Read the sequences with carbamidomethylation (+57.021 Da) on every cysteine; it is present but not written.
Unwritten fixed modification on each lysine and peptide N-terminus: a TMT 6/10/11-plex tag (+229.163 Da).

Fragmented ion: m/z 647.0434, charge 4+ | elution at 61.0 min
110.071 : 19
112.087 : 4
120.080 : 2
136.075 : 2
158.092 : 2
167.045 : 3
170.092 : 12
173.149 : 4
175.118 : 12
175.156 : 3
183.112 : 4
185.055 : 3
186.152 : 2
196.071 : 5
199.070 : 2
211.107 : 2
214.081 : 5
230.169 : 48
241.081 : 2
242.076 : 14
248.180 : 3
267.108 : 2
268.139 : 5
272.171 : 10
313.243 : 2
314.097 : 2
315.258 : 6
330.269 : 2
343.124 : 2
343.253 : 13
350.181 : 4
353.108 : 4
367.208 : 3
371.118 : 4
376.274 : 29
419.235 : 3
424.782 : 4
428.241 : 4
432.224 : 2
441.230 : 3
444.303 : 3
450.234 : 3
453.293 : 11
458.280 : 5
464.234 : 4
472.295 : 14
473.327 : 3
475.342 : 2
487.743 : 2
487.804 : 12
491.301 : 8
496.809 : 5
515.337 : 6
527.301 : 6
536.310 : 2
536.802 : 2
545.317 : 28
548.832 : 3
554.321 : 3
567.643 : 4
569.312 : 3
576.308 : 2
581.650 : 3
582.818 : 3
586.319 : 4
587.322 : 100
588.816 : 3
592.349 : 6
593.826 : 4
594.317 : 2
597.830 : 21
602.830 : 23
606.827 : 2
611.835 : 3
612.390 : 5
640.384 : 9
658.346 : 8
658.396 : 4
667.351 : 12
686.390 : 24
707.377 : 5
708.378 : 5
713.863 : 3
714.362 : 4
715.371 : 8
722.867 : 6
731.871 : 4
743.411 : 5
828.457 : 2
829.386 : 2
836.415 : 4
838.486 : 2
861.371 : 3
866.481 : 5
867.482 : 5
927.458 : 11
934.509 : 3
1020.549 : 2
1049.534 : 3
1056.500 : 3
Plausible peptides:
#1 IEDVGS[Phospho]DEEDDS[Phospho]GKDK: near certain
Modifications: phosphorylation on S6 and phosphorylation on S12; Formula: C92[13C]12H170N21[15N]3O47P2; Explained intensity: 51%; Cleavages seen: 9 of 15; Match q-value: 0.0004; Residues whose order the peaks leave open: S6-S12
Explained peaks: 376.274: y1 +K, 491.301: y2 +D, 424.782: y3^2 +K, 453.293: y4^2 +G, 343.253: b1 +I, 472.295: b2 +E, 587.322: b3 +D, 686.390: b4 +V, 743.411: b5 +G, 487.804: y5-H3PO4^2, 545.317: y6-H3PO4^2, 602.830: y7-H3PO4^2, 667.351: y8-H3PO4^2, 731.871: y9-H3PO4^2, 569.312: b3-H2O, 927.458: b7-H3PO4, 1056.500: b8-H3PO4, 315.258: a1, 444.303: a2, 658.396: a4, 230.169: whole tag

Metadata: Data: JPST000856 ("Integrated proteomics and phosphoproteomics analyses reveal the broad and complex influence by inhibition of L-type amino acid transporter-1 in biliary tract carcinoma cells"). Sample: Homo sapiens. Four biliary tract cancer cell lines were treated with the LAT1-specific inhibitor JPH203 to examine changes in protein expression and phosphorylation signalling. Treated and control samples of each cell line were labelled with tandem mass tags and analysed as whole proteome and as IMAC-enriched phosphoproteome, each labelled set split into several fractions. Recorded for this sample: strain: KKU-055; material: biliary tract cancer cells; extract: IMAC phosphopeptide enrichment. The peptides result from digestion with trypsin. The peptides were measured on Q Exactive.